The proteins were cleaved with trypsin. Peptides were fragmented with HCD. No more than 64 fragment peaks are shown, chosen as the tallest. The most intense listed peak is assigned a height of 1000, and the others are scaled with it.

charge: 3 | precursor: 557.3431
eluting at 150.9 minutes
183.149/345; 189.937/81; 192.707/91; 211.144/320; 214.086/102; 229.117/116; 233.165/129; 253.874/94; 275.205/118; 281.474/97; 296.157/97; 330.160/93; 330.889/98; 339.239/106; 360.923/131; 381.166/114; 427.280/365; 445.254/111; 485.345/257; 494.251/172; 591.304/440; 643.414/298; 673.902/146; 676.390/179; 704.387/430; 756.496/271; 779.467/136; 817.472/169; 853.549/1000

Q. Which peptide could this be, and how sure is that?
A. IPIWGHIPLSAPLKK
Estimated confidence: 0.99

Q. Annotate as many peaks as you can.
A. y8 (853.549) | int. PIWGH (591.304) | b6 (704.387) | y8++ (427.280) | a2 (183.149) | b2 (211.144) | y6 (643.414) | y7 (756.496) | y4 (485.345) | a6 (676.390) | int. IWGH (494.251) | b7 (817.472) | y12++ (673.902) | y2 (275.205) | int. WGH (381.166) | int. PLK (339.239)

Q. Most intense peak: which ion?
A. You are looking at y8 at m/z 853.549, which corresponds to the last 8 residues (PLSAPLKK), charge 1+.

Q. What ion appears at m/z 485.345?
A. m/z 485.345 is due to y4, that is, the last 4 residues (PLKK), charge 1+.

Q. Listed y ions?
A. y2, y4, y6, y7, y8 and y12.

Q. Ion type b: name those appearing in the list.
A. b2, b6 and b7.